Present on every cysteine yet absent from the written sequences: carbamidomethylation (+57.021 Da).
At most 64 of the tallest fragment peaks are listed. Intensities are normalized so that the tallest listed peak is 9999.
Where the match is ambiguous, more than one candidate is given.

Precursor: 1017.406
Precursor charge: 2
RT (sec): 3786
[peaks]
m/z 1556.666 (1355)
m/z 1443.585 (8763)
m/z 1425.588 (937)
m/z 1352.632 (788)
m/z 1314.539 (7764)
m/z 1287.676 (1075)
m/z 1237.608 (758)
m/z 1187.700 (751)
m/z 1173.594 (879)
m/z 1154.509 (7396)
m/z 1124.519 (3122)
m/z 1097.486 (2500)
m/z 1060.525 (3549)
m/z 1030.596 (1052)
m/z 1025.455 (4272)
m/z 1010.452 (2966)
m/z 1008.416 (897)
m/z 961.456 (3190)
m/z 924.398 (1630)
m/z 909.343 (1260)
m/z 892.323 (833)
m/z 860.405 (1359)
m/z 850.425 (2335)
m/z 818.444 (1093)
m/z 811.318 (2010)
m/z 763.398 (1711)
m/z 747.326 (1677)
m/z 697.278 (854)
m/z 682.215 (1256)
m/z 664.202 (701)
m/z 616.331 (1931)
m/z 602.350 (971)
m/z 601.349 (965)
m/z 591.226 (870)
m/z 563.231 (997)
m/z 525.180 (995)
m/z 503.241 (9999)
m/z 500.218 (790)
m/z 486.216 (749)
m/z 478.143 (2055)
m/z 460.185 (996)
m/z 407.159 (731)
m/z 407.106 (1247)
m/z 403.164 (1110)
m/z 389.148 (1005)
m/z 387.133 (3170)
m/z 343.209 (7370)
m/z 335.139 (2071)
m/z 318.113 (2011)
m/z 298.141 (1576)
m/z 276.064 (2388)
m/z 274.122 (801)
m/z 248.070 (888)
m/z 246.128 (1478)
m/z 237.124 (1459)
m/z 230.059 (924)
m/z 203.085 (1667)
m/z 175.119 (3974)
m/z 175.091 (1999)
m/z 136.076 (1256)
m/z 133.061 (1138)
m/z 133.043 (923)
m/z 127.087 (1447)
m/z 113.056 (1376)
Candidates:
1. AMDCIECGSCSFICPAR (99%)
Molecular formula: C80H128N24O28S5 | Bond coverage: 13 of 16 | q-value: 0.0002 | From protein: Ion-translocating oxidoreductase complex subunit C (rnfC, Q18AZ5) | Species: Clostridioides difficile
What each peak is: {"133.043": "imm C(cam)", "175.091": "a2", "175.119": "y1", "203.085": "b2", "230.059": "internal SC-H2O", "246.128": "internal CI-CO", "248.070": "internal SC", "274.122": "internal CI", "276.064": "internal DC", "318.113": "b3", "343.209": "y3", "389.148": "internal DCI", "403.164": "internal CIE", "407.106": "internal MDC", "460.185": "internal IECG", "478.143": "b4", "486.216": "y4-NH3", "503.241": "y4", "563.231": "a5", "591.226": "b5", "763.398": "y6", "850.425": "y7", "1010.452": "y8", "1097.486": "y9", "1154.509": "y10", "1314.539": "y11", "1443.585": "y12", "1556.666": "y13"}

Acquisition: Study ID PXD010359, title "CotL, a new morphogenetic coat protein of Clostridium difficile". The origin of the sample is Clostridioides difficile 630. Sample conditions: strain: 630; material: spores; extract: total spore proteins, urea 8 M. The proteins underwent trypsin digestion. The fragmentation method was HCD, and the measurements were made on Q Exactive HF.